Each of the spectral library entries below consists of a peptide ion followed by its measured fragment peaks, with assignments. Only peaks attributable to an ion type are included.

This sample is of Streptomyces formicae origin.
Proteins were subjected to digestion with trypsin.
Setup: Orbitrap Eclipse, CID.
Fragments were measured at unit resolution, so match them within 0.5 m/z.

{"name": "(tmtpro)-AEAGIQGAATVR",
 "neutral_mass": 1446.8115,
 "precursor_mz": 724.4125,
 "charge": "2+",
 "mz": [348.2,376.2,477.4,505.3,574.3,576.3,616.3,633.2,684.3,702.3,715.6,746.4,872.5,873.5,874.4,931.5,943.5,944.5,1002.5,1072.6,1156.6,1174.6,1255.6,1273.6],
 "ab": [6,26,9,49,17,25,7,9,6,42,100,28,37,6,14,10,61,7,19,70,6,8,23,16],
 "ion": ["a1","b1","a2","b2","y6","b3","b4-NH3","b4","y7-H2O","y7","parent-H2O++","b5","y9","y9 iso1","b6","b7","y10","y10 iso1","b8","y11","b10-H2O","b10","b11-H2O","b11"]}
ID confidence: firm

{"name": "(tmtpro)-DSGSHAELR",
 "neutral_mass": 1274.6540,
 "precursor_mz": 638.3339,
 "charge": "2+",
 "mz": [288.2,420.2,494.7,551.3,564.2,608.3,629.5,769.4,788.4,856.5,857.3,859.5,988.5,1101.6],
 "ab": [39,41,17,20,6,27,100,6,6,60,5,6,76,19],
 "ion": ["y2","b1","b7++","b8++","b3","y5-NH3","parent-H2O++","y7","b5","y8","y8 iso1","b6","b7","b8"]}
ID confidence: firm

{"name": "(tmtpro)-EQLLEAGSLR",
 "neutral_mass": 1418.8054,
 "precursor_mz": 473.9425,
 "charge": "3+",
 "mz": [288.2,316.7,338.2,373.2,375.3,394.8,432.2,433.2,459.2,494.9,503.3,504.3,523.2,562.3,566.8,614.4,632.4,633.4,675.4,676.4,745.4,788.5,789.6],
 "ab": [6,8,21,15,13,100,76,13,98,78,50,6,13,13,4,10,73,13,50,10,11,9,3],
 "ion": ["y2","y6++","b3++","y7++","y3","b4++","y4","y4 iso1","b5++","b6++","y5","y5 iso1","b7++","b2","b8++","b9-H2O++","y6","y6 iso1","b3","b3 iso1","y7","b4","b4 iso1"]}
ID confidence: firm

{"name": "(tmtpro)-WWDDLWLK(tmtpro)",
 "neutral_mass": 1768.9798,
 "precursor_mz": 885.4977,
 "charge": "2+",
 "mz": [451.3,463.3,491.2,564.4,565.3,677.4,733.3,750.5,764.3,792.4,793.3,863.5,864.6,876.5,907.4,908.4,978.5,979.5,1020.5,1021.4,1093.7,1178.5,1206.6,1207.5,1279.7,1280.6,1319.6,1320.6],
 "ab": [35,8,23,32,7,10,5,33,100,47,9,51,15,12,55,12,53,9,30,8,19,8,44,11,42,10,42,10],
 "ion": ["y1","a1","b1","y2","y2 iso1","b2","y3-NH3","y3","a3","b3","b3 iso1","y4","y4 iso1","parent-H2O++","b4","b4 iso1","y5","y5 iso1","b5","b5 iso1","y6","a6","b6","b6 iso1","y7","y7 iso1","b7","b7 iso1"]}
ID confidence: firm

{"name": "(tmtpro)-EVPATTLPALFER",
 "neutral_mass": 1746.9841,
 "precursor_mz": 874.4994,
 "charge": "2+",
 "mz": [406.3,434.2,451.3,505.3,533.4,683.4,715.5,732.4,865.4,946.5,998.6,1016.6,1047.6,1215.6,1216.6,1314.7,1315.6,1573.8],
 "ab": [6,32,7,8,34,5,5,14,10,8,8,15,5,100,15,28,7,7],
 "ion": ["a1","b1","y3","a2","b2","b4-H2O","y6-NH3","y6","parent-H2O++","y8","b7-H2O","b7","y9","y11","y11 iso1","y12","y12 iso1","b12"]}
ID confidence: firm